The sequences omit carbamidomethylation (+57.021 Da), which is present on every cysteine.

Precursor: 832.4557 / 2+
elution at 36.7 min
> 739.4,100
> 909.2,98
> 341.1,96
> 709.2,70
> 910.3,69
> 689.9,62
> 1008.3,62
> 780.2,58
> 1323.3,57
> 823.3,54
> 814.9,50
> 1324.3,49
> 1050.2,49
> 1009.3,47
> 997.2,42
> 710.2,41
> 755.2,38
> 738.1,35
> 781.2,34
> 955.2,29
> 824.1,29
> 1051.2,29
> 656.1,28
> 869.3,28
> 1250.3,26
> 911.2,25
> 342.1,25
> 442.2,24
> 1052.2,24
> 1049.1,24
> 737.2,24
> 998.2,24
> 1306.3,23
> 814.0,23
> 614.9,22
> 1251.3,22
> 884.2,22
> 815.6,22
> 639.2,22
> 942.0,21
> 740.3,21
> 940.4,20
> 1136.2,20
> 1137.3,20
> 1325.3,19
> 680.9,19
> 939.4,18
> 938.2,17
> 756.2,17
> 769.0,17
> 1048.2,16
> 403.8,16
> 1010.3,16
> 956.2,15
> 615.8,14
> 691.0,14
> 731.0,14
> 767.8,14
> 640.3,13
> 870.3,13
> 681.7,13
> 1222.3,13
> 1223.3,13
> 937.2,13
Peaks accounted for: 341.1 (y3), 442.2 (y4), 709.2 (y7), 780.2 (y8), 909.2 (y9), 1008.3 (y10), 1136.2 (y11), 1250.3 (y12), 689.9 (y13^2+), 739.4 (y14^2+), 656.1 (b6), 755.2 (b7), 884.2 (b8), 955.2 (b9), 1222.3 (b12), 737.2 (b7-H2O), 738.1 (b7-NH3), 937.2 (b9-H2O), 938.2 (b9-NH3), 823.3 (parent-H2O^2+), 710.2 (y7 isotope), 756.2 (b7 isotope), 781.2 (y8 isotope), 910.3 (y9 isotope), 956.2 (b9 isotope), 1009.3 (y10 isotope), 1251.3 (y12 isotope)
Peptide matches:
  SVVQNQVEAPVATPPK | 0.99
Modifications: none | Calculated mass: 1662.8941 Da | Error: +1.7 ppm | Share of listed intensity explained: 56% | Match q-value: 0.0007 | Measured neutral mass: 1662.897 Da | Residues whose order the peaks leave open: S1-V2, P10-A12, P14-K16

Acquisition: Proteins were subjected to digestion with trypsin. Tandem mass spectra were obtained by CID. Fragment masses are of low resolution, good to about 0.5 m/z.